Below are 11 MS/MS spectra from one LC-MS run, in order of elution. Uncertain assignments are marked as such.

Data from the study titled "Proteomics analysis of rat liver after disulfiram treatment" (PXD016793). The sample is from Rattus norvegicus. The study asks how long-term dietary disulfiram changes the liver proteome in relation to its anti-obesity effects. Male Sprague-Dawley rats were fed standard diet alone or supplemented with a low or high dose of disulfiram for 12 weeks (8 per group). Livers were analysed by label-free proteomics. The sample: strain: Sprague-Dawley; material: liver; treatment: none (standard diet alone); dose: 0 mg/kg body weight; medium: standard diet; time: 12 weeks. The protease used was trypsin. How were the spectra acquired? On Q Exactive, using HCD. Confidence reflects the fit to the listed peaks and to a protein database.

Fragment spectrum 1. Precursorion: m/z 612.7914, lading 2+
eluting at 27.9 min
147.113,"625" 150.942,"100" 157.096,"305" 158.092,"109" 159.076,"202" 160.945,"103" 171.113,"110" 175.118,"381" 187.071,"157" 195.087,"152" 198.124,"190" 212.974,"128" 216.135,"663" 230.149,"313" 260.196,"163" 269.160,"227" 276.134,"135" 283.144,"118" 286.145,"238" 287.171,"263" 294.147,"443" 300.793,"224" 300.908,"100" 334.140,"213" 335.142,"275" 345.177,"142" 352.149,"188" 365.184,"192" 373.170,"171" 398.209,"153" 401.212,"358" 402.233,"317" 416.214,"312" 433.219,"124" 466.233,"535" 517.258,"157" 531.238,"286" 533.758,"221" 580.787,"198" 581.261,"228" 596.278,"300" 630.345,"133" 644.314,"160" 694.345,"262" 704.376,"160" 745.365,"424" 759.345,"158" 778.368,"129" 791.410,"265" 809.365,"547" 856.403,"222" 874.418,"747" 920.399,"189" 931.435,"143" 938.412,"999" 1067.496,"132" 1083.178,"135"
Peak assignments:
147.113	y1 +K
294.147	y2 +M[Oxidation]
365.184	y3 +A
466.233	y4 +T
581.261	y5 +D
694.345	y6 +I
809.365	y7 +D
938.412	y8 +E
533.758	y9^2 +K
159.076	b2 +AS
287.171	b3 +K
416.214	b4 +E
531.238	b5 +D
644.314	b6 +I
759.345	b7 +D
931.435	b9 +TA
230.149	y2-64
402.233	y4-64
517.258	y5-64
630.345	y6-64
874.418	y8-64
920.399	y8-18
269.160	b3-18
398.209	b4-18
198.124	SK-18 internal
216.135	SK internal
345.177	SKE internal
373.170	KED internal
Possible peptides:
1) ASKEDIDTAM[Oxidation]K (0.99)

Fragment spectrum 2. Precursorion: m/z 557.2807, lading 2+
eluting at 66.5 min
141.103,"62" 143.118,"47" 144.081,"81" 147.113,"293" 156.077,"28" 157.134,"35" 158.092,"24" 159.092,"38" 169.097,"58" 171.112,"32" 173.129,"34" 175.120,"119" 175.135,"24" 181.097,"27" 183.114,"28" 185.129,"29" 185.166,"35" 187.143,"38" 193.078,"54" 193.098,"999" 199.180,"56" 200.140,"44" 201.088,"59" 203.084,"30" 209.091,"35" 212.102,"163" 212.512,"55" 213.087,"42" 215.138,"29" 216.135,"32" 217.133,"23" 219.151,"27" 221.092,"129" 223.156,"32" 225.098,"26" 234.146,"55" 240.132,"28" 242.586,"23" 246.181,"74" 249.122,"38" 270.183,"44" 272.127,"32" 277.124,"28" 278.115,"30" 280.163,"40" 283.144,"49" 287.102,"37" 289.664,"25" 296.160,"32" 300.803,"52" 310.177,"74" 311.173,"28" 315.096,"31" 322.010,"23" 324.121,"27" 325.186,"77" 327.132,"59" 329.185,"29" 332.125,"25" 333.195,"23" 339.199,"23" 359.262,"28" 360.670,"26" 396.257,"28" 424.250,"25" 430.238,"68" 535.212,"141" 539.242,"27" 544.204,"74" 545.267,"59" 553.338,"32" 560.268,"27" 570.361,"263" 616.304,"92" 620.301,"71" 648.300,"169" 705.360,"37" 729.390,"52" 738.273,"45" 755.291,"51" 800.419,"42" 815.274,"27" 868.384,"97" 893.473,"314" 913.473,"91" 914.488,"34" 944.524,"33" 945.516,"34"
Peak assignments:
147.113	y1 +K
246.181	y2 +V
359.262	y3 +I
570.361	y5 +PN
893.473	y8 +EPD[Dehydrated]
221.092	b2 +GY
544.204	b5 +EPD[Dehydrated]
868.384	b8 +PNI
553.338	y5-17
325.186	y6-18^2
203.084	b2-18
332.125	b3-18
738.273	b7-17
193.098	a2
212.102	PN internal
324.121	EPD[Dehydrated] internal
Possible peptides:
1) GYEPD[Dehydrated]PNIVK (0.55)
2) GYE[Dehydrated]PDPNIVK (0.35)
These differ only in where the modification sits.

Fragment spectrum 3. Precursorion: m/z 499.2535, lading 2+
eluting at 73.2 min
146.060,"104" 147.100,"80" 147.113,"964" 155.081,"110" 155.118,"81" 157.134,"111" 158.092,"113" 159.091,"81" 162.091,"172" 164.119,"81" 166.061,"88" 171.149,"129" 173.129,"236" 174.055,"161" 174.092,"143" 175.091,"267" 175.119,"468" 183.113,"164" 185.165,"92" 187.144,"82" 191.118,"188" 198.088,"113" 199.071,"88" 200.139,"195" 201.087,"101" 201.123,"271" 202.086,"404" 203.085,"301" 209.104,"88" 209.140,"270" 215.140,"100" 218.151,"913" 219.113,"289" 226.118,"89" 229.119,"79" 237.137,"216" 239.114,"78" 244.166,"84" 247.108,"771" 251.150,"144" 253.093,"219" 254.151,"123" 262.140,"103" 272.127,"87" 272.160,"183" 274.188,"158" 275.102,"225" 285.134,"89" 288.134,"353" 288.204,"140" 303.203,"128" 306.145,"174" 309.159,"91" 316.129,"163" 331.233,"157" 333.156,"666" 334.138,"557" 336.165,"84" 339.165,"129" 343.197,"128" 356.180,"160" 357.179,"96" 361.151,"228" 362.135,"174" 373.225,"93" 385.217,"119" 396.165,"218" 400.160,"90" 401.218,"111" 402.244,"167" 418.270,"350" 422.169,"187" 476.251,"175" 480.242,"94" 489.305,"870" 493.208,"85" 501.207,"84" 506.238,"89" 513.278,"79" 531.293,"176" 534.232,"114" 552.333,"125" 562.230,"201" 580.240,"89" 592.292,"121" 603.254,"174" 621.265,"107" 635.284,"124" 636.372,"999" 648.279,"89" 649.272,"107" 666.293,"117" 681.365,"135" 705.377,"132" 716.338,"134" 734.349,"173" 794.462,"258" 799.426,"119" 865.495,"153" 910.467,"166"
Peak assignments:
147.113	y1 +K
218.151	y2 +A
331.233	y3 +I
418.270	y4 +S
489.305	y5 +A
636.372	y6 +F
199.071	b2 +N[Ammonia-loss]T
362.135	b3 +Y
580.240	b5 +FA
200.139	y2-18
201.123	y2-17
562.230	b5-18
334.138	a3
254.151	ASI-18 internal
272.160	ASI internal
288.134	FAS-18 internal
306.145	FAS internal
343.197	ASIA internal
Possible peptides:
1) N[Ammonia-loss]TYFASIAK (0.70)

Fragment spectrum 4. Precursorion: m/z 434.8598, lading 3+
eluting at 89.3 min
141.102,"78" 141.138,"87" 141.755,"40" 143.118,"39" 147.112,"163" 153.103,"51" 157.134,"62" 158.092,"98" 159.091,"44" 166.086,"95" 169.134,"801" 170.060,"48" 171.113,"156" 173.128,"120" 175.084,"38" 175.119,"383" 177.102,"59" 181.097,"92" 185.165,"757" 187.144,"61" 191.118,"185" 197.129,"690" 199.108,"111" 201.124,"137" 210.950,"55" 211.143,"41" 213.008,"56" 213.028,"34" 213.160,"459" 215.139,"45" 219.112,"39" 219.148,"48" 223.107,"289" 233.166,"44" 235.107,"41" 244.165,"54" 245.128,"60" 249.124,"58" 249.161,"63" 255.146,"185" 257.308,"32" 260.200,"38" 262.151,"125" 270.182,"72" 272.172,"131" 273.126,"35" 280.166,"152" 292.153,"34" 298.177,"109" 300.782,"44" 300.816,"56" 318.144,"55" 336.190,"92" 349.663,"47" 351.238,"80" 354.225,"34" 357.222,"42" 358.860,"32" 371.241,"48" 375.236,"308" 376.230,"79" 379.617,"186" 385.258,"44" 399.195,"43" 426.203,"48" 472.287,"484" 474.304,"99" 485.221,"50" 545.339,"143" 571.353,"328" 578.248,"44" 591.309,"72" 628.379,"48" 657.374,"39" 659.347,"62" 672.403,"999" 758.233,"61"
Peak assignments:
175.119	y1 +R
262.151	y2 +S
375.236	y3 +L
474.304	y4 +V
545.339	y5 +A
349.663	y6^2 +D[Cation:Ca]
399.195	y7^2 +V
485.221	y9^2 +GD
578.248	y11^2 +AD
219.112	b2 +FA
758.233	b7
158.092	y1-17
245.128	y2-17
357.222	y3-18
191.118	a2
Possible peptides:
1) FADGDVDAVLSR plus a calcium ion in place of two protons (+37.947 Da), site not determined (0.90)

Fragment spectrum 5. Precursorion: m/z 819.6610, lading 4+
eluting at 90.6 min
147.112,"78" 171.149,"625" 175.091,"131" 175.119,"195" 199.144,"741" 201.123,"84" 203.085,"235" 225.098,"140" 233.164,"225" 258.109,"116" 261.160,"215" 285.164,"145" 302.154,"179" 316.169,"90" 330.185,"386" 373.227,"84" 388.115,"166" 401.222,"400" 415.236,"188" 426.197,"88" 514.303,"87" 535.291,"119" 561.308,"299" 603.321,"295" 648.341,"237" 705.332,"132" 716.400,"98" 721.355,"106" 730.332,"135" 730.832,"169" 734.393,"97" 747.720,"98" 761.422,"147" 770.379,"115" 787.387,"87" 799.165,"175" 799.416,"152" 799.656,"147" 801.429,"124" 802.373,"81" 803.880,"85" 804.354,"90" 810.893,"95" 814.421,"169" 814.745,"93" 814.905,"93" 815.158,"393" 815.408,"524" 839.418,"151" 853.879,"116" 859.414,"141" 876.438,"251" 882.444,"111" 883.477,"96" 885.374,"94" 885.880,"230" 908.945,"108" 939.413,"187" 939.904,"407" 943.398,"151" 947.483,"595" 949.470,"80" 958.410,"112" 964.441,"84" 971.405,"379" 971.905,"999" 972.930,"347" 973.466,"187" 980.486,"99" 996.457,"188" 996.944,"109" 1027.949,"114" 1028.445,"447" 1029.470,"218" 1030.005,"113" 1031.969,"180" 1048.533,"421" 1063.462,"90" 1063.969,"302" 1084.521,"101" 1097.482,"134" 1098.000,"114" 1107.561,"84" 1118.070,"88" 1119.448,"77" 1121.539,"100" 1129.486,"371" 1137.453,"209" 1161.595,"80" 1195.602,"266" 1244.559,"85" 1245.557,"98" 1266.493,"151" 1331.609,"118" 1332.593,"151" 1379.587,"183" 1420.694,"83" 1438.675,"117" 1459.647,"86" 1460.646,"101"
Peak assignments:
175.119	y1 +R
535.291	y9^2
721.355	y13^2
859.414	y15^2 +FE
908.945	y16^2 +V
973.466	y17^2 +Q[Deamidated]
1030.005	y18^2 +I
882.444	y23^3
258.109	b2 +QE
388.115	b3-17
815.158	p-18^4
815.408	p-17^4
Possible peptides:
1) QEM[Oxidation]LLKPHSHIQ[Deamidated]VFEGAEDNLPDRDALR (0.80)
2) QEM[Oxidation]LLKPHSHIQVFEGAEDNLPDRDALR isolated at M+1 (0.05)
A deamidated peptide is hard to tell from a heavier isotope of the unmodified one.

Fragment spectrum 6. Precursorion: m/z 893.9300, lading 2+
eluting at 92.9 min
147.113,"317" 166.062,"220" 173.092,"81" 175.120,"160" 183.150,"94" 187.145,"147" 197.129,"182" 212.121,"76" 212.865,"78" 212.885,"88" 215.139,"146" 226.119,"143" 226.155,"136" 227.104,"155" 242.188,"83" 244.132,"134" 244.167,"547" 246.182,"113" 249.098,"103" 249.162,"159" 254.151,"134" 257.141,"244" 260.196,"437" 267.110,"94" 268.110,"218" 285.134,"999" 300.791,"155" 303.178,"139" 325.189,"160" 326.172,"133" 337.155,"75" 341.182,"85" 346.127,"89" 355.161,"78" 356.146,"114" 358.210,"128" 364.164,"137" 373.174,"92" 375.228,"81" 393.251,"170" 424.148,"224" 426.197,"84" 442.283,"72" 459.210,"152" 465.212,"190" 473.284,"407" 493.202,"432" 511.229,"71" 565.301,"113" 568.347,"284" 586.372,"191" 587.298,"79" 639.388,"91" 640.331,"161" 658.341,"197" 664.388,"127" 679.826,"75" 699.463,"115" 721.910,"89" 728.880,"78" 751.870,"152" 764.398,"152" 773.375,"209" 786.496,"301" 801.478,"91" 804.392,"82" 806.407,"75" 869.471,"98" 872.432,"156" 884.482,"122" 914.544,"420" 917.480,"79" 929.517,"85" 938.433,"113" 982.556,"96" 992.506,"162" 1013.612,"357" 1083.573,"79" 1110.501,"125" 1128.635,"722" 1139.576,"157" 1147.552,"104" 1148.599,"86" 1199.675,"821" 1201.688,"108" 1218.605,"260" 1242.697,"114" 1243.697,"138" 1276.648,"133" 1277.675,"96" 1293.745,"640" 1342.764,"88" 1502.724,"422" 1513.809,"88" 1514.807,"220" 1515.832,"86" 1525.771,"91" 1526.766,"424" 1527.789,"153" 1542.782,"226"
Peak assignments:
147.113	y1 +K
246.182	y2 +V
393.251	y3 +F
565.301	y5 +GN[Deamidated]
764.398	y7 +AQ
992.506	y9 +LD
1139.576	y10 +F
1276.648	y11 +H
1502.724	y13 +PE
751.870	y13^2
285.134	b2 +FH
511.229	b4 +PE
257.141	a2
Possible peptides:
1) FHPEHFLDAQGN[Deamidated]FVK (0.90)

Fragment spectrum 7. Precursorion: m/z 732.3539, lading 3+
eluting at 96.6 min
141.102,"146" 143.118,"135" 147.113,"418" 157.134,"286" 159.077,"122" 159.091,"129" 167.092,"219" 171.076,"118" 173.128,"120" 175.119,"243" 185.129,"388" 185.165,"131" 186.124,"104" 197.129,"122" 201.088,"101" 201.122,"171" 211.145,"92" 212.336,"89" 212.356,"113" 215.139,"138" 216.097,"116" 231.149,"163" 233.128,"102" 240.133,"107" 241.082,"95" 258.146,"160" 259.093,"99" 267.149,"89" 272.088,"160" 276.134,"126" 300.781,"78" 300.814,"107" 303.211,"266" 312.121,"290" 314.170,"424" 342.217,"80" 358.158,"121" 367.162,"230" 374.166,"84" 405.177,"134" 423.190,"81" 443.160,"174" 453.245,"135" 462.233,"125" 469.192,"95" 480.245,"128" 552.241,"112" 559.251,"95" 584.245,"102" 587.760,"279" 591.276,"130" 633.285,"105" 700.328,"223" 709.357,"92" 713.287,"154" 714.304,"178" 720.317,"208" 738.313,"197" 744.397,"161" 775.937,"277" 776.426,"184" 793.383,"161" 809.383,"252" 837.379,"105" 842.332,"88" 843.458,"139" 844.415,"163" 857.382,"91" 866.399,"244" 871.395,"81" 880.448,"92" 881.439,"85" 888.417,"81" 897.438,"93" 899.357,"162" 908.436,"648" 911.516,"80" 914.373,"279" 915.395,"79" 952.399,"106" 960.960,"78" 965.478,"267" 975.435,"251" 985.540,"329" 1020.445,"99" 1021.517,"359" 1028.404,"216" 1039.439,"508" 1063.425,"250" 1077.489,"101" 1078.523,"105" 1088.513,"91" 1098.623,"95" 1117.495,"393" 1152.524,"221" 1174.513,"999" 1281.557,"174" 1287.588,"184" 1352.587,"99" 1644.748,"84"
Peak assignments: none made
Possible peptides: no reliable match

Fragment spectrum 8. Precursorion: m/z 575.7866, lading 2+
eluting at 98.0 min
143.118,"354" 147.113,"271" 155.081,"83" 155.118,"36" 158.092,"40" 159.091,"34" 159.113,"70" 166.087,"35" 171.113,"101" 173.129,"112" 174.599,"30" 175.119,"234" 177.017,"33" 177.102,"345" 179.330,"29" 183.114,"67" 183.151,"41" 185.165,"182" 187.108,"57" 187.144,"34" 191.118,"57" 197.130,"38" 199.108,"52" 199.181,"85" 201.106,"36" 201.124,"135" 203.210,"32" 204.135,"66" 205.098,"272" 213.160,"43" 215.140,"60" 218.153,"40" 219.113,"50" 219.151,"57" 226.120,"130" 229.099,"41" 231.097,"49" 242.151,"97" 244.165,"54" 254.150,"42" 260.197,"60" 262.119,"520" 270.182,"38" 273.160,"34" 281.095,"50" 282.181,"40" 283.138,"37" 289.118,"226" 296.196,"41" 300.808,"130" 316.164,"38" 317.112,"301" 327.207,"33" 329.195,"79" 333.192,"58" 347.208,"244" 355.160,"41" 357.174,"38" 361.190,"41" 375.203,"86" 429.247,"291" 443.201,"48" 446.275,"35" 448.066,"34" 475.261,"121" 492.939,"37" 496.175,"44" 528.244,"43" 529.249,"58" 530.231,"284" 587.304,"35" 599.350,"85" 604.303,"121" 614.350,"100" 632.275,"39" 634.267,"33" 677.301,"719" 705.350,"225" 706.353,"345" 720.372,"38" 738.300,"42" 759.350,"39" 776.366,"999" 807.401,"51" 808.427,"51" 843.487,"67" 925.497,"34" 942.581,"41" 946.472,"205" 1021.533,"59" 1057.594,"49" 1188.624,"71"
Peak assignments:
175.119	y1 +R
443.201	y4 +N[Ammonia-loss]GN
530.231	y5 +S
677.301	y6 +F
776.366	y7 +V
946.472	y9 +GI
205.098	b2 +GF
262.119	b3 +G
375.203	b4 +I
158.092	y1-17
759.350	y7-17
177.102	a2
347.208	a4
270.182	GIV internal
Possible peptides:
1) GFGIVFSN[Ammonia-loss]GNR (0.35)
2) GFGIVFSNGN[Ammonia-loss]R (0.35)
These differ only in where the modification sits.

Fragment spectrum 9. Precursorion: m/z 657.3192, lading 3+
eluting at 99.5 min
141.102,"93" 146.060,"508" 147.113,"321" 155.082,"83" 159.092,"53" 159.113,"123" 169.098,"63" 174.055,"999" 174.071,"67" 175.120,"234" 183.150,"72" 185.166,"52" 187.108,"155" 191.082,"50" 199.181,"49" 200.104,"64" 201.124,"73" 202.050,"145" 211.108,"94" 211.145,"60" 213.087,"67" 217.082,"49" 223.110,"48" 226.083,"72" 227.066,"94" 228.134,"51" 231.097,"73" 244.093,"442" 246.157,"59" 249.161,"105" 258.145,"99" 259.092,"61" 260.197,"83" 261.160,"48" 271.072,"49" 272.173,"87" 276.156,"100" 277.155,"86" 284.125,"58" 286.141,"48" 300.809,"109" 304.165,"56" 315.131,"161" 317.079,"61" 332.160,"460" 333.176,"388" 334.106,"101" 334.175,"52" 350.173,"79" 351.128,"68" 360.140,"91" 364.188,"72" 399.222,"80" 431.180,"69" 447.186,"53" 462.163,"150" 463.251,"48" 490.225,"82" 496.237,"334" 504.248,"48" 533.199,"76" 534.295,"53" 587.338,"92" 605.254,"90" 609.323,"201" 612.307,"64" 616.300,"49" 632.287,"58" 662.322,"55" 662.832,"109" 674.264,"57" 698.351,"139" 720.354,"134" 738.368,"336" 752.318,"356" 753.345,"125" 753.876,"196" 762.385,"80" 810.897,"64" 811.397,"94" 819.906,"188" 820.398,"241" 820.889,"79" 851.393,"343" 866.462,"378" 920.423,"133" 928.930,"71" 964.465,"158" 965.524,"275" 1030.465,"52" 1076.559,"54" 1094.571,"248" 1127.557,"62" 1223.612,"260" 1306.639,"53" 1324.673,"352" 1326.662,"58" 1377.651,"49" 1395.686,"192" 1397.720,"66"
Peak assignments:
147.113	y1 +K
276.156	y2 +E
333.176	y3 +G
496.237	y4 +Y
609.323	y5 +I
738.368	y6 +E
866.462	y7 +K
965.524	y8 +V
1094.571	y9 +E
1223.612	y10 +E
612.307	y10^2
1324.673	y11 +T
662.832	y11^2
1395.686	y12 +A
698.351	y12^2
762.385	y13^2 +Q
819.906	y14^2 +D
928.930	y15^2 +W[Dioxidation]
332.160	b2 +LW[Dioxidation]
447.186	b3 +D
258.145	y2-18
720.354	y6-18
1076.559	y9-18
1306.639	y11-18
753.876	y13-17^2
810.897	y14-18^2
920.423	y15-17^2
304.165	a2
200.104	QA internal
213.087	TE-18 internal
231.097	TE internal
244.093	DQ internal
249.161	IY-28 internal
259.092	EE internal
277.155	IY internal
315.131	DQA internal
334.106	W[Dioxidation]D internal
334.175	IYG internal
360.140	TEE internal
431.180	ATEE internal
462.163	W[Dioxidation]DQ internal
533.199	W[Dioxidation]DQA internal
534.295	KEIY internal
159.092	Imm-W
811.397	y14-18^2 iso1
Possible peptides:
1) LW[Dioxidation]DQATEEVKEIYGEK (0.90)

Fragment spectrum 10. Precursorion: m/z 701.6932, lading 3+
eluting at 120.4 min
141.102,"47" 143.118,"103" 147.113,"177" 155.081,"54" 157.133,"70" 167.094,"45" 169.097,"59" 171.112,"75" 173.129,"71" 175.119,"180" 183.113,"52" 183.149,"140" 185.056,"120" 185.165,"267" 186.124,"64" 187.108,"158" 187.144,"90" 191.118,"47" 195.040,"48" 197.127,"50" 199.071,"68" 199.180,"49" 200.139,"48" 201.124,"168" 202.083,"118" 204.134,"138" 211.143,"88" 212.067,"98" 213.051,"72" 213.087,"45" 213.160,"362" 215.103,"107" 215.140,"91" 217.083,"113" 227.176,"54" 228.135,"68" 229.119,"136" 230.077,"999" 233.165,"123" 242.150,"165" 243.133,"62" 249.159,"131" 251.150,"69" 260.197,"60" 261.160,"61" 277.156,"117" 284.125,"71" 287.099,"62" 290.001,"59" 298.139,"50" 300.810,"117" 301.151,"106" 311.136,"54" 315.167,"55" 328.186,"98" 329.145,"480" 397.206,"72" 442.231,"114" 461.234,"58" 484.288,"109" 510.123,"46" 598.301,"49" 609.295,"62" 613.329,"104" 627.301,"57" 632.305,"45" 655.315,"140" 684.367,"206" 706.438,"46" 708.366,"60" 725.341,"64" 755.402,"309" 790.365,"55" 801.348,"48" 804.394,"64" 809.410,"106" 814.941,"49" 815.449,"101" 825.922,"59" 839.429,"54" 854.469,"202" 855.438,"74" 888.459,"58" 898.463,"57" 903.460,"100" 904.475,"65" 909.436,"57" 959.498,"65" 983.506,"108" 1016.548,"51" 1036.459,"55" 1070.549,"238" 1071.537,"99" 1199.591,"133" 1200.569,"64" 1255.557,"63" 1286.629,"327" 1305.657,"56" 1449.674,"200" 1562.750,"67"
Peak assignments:
147.113	y1 +K
260.197	y2 +L
484.288	y4 +SH
613.329	y5 +E
684.367	y6 +A
755.402	y7 +A
854.469	y8 +V
983.506	y9 +E
1070.549	y10 +S
1199.591	y11 +E
1286.629	y12 +S
1449.674	y13 +Y
725.341	y13^2
230.077	b2 +NN[Deamidated]
329.145	b3 +V
442.231	b4 +L
904.475	b8
212.067	b2-18
213.051	b2-17
311.136	b3-18
202.083	a2
301.151	a3
143.118	VA-28 internal
171.112	VA internal
185.165	VL-28 internal
187.108	N[Deamidated]V-28 internal
199.071	SE-18 internal
201.124	EV-28 internal
213.160	VL internal
215.103	N[Deamidated]V internal
217.083	SE internal
229.119	EV internal
242.150	VAA internal
249.159	LY-28 internal
251.150	HL internal
277.156	LY internal
328.186	N[Deamidated]VL internal
Possible peptides:
1) NN[Deamidated]VLVLYSESEVAAESHLK (0.60)
2) N[Deamidated]NVLVLYSESEVAAESHLK (0.40)
These differ only in where the modification sits.

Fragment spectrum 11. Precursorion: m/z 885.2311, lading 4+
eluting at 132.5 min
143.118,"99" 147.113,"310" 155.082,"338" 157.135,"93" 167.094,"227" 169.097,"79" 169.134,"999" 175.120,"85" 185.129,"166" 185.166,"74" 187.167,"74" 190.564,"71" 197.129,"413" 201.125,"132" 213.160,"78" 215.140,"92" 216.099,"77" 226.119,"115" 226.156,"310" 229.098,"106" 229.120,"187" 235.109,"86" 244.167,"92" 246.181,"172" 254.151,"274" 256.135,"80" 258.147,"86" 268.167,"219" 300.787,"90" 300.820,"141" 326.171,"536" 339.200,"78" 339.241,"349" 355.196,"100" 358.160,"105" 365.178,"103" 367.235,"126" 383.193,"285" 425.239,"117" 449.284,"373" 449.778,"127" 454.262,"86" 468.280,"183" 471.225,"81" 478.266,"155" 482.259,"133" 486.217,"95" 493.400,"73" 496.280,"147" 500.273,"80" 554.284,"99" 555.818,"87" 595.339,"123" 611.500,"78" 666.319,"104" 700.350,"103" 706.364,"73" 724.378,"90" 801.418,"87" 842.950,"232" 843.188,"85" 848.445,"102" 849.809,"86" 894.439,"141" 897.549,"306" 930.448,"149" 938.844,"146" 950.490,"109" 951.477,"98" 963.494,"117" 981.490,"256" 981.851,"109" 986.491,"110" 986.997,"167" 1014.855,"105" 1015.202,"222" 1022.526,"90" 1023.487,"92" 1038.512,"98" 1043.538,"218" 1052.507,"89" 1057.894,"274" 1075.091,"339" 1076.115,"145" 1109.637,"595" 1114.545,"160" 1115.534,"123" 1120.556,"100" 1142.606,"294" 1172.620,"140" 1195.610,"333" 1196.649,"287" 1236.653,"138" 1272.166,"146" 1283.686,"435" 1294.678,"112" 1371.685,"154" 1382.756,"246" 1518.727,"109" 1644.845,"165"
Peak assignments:
147.113	y1 +K
246.181	y2 +V
897.549	y8
449.284	y8^2
1109.637	y10 +PD
1196.649	y11 +S
1283.686	y12 +S
1382.756	y13 +V
1075.091	y21^2
1236.653	y23^2 +EH[Carbamidomethyl]
1272.166	y24^2 +A
848.445	y24^3
938.844	y27^3 +SAL
981.851	y28^3 +E
1057.894	y30^3 +EV
268.167	b3 +IGP
367.235	b4 +V
496.280	b5 +E
595.339	b6 +V
724.378	b7 +E
1195.610	b12
478.266	b5-18
706.364	b7-18
1371.685	b13-18
143.118	a2
339.241	a4
468.280	a5
254.151	GPV internal
326.171	PVE internal
358.160	EVE internal
383.193	GPVE internal
425.239	PVEV internal
554.284	PVEVE internal
Possible peptides:
1) IGPVEVESALAEH[Carbamidomethyl]PAVLESAVVSSPDPIRGEVVK (0.35)